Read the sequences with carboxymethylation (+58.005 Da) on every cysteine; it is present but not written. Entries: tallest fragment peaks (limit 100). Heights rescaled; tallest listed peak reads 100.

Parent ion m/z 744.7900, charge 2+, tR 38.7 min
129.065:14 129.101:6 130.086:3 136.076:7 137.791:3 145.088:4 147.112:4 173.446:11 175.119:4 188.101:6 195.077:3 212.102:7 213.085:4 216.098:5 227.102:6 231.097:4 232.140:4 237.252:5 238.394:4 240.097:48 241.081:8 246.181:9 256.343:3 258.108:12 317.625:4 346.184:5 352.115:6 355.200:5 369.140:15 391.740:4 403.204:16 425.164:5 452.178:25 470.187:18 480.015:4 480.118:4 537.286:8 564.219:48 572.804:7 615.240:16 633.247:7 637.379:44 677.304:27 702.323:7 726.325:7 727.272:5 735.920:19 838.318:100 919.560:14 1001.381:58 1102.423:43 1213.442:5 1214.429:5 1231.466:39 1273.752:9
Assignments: 175.12 y1 +R, 232.14 y2 +G, 346.18 y3 +N, 403.20 y4 +G, 564.22 y5 +C, 677.30 y6 +I, 838.32 y7 +C, 1001.38 y8 +Y, 1102.42 y9 +T, 1231.47 y10 +E, 258.11 b2 +EQ, 240.10 b2-H2O, 241.08 b2-NH3, 369.14 b3-H2O, 470.19 b4-H2O, 633.25 b5-H2O, 213.09 ET-H2O internal, 231.10 ET internal, 136.08 immonium Y
Putative peptide: EQETYCICGNGR (confidence 99%)
Formula: C58H89N17O25S2
Mass error: -0.2 ppm
Bond coverage: 10 of 11
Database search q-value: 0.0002
Protein match: Alpha-2-macroglobulin (A2M, Q7SIH1)
Residues: 843-854
Taxon: Bos taurus
Stretches of unproven order: E1-Q2

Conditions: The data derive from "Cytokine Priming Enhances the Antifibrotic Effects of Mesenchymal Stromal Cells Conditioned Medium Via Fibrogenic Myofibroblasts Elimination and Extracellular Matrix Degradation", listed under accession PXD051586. Species: Homo sapiens. Conditions of this sample: strain: adipose-derived mesenchymal stromal cells; material: conditioned medium; treatment: none (resting); extract: proteins retained on 3 kDa filter. Cleavage enzyme: trypsin. Source instrument: Orbitrap Fusion.